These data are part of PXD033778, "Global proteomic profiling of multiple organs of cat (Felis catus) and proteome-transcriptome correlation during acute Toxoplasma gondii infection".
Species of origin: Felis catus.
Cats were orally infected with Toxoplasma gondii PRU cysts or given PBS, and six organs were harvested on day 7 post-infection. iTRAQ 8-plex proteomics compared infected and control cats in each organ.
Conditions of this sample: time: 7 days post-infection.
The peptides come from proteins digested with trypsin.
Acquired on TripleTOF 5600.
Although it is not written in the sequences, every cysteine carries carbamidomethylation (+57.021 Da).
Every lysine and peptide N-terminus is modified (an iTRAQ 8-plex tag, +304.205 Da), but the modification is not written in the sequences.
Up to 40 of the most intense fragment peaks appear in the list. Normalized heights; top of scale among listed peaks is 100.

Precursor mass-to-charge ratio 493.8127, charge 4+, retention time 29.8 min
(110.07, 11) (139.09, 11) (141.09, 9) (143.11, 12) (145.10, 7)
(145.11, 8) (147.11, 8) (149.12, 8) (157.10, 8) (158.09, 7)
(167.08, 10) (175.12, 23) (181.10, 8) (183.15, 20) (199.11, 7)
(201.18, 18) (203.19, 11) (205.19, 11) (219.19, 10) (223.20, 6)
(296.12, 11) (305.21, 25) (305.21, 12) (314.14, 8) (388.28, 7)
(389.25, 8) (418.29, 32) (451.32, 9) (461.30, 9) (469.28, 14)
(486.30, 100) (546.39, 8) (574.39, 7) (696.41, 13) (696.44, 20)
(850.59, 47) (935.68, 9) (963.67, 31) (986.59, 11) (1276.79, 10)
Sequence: IKLPSEPIPTLR 0.99
Modifications: only the fixed ones | Formula: C77[13C]14H158N22[15N]2O23 | Calculated monoisotopic mass: 1971.2342 Da | Mass error: -6.3 ppm | Matched intensity: 57% | Backbone bonds with an ion: 8 of 11 | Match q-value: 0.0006 | Neutral mass: 1971.222 Da
Assigned peaks:
158.09  y1-NH3
175.12  y1
181.10  int(PT-H2O)
199.11  int(PT)
305.21  whole tag
389.25  y3
418.29  b1
469.28  y4-NH3
486.30  y4
546.39  int(KL)
574.39  b5^2+
696.44  y6
850.59  b2
935.68  a3
963.67  b3
1276.79  b6